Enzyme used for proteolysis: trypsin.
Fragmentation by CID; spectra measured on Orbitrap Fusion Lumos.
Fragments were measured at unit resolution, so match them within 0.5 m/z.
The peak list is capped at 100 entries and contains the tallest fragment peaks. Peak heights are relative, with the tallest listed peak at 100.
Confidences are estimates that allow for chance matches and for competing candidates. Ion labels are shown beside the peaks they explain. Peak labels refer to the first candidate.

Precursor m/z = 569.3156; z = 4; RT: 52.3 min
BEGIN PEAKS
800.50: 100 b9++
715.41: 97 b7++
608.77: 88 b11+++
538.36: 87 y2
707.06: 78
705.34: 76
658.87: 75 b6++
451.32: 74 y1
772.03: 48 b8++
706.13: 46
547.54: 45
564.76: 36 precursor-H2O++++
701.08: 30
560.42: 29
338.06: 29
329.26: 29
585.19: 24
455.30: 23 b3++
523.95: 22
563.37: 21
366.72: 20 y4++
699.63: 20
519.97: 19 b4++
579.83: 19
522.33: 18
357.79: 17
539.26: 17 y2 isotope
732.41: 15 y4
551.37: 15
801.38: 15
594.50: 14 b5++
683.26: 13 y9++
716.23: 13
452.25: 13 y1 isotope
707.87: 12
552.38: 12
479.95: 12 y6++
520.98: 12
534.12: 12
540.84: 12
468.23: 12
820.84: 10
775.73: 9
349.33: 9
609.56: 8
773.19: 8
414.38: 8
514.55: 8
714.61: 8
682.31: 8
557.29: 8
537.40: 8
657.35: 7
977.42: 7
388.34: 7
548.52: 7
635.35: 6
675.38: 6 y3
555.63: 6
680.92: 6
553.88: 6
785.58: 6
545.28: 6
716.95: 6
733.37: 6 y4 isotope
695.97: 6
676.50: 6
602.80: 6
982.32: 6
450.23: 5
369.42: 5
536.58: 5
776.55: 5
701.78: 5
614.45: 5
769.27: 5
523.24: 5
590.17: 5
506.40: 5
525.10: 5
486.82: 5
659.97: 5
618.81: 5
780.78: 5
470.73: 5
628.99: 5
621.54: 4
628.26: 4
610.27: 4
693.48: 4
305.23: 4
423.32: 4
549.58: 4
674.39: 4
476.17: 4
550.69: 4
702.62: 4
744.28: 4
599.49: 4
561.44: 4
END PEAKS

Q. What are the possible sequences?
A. [TMTpro]-K[TMTpro]GDEC[Methylthio]ELLGHSK[TMTpro] (prob. 99%)

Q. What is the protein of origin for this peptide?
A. Elongation factor Tu, mitochondrial (TUFM, P49411), residues 289 to 300.

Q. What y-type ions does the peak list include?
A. y1, y2, y3, y4, y6 and y9.